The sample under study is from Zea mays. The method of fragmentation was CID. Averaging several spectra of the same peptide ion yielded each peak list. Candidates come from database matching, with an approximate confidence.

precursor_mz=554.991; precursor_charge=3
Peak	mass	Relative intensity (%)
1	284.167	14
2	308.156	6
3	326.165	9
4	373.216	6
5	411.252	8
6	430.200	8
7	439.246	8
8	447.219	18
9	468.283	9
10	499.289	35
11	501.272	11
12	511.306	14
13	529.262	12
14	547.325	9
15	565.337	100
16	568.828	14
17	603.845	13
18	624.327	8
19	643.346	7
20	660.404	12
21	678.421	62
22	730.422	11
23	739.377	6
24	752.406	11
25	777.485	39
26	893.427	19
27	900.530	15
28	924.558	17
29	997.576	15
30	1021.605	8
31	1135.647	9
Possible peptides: {"ETLIAGGPFVLPLAHK": "very high"}
Mods: none; Chemical formula: C79H127N19O20; Share of listed intensity explained: 58%; Order not fixed by the main ion series: E1-I4, L13-A14, H15-K16
Assignments:
284.167: y2
326.165: b3-H2O
439.246: b4-H2O
468.283: y4
511.306: y9++
565.337: y5
603.845: y12++
624.327: b7-H2O
678.421: y6
777.485: y7
924.558: y8
1021.605: y9
1135.647: y11